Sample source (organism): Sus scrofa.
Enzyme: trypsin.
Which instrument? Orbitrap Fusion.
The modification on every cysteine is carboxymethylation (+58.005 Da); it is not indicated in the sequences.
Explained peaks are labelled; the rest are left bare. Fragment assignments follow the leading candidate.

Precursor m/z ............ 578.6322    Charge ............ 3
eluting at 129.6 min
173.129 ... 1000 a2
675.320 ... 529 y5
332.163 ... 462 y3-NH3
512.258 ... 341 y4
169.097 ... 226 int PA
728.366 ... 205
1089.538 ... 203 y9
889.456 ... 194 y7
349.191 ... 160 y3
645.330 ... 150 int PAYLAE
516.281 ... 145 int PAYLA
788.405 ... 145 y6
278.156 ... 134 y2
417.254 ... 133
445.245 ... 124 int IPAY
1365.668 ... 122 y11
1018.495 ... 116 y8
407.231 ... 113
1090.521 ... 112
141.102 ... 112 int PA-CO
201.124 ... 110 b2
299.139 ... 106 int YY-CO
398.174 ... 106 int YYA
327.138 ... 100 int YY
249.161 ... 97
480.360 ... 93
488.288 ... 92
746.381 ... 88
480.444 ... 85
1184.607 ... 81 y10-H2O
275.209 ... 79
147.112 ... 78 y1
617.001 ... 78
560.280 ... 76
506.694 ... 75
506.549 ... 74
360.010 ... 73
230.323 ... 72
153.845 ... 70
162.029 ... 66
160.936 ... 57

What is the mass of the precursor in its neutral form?
Using (m/z − 1.00728) × 3, the mass is 1732.875 Da.

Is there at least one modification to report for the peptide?
No.

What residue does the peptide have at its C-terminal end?
That is lysine (K).

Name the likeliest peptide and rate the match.
SIPAYLAETLYYAMK
Assignment confidence: 0.99
Competing matches: -

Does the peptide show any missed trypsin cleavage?
No site was missed.

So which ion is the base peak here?
m/z 173.129 is a2: the first 2 residues (SI), charge 1+, minus CO.